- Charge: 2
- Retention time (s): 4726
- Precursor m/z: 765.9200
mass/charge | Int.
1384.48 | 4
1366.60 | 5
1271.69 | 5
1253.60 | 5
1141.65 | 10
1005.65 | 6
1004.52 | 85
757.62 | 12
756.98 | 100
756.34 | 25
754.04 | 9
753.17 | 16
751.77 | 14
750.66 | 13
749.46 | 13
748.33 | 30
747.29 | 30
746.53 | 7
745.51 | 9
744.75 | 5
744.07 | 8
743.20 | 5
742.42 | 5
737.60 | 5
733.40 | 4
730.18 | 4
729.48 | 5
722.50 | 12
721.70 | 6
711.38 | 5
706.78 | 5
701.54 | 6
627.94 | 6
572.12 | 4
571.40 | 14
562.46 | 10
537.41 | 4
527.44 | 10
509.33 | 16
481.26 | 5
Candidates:
  EFIHPNLYSGLIK | 99%
Modified residues: none; Molecular formula: C73H111N17O19; Protein: RNA-binding protein RMD9, mitochondrial (RMD9, P53140); Protein positions: 284-296; Protein's organism: Saccharomyces cerevisiae; Precursor neutral mass: 1529.825 Da
Explained peaks: p-H2O²⁺ = 756.98; y9 = 1004.52; b4-H2O = 509.33; y10²⁺ = 571.40; b4 = 527.44; y10-H2O²⁺ = 562.46; y10 = 1141.65; y9 13C = 1005.65; y12²⁺ = 701.54; b11 = 1271.69; b11-H2O = 1253.60; b12-H2O = 1366.60

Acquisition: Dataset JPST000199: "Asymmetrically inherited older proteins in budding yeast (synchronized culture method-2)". Sample source (organism): Saccharomyces cerevisiae. Conditions of this sample: run type: fraction series; material: daughter cells; time: one synchronized cell cycle from virgin G1 cells; fraction: 15. Cleaved with trypsin. Instrument = LTQ Orbitrap. Fragment tolerance: 0.5 m/z.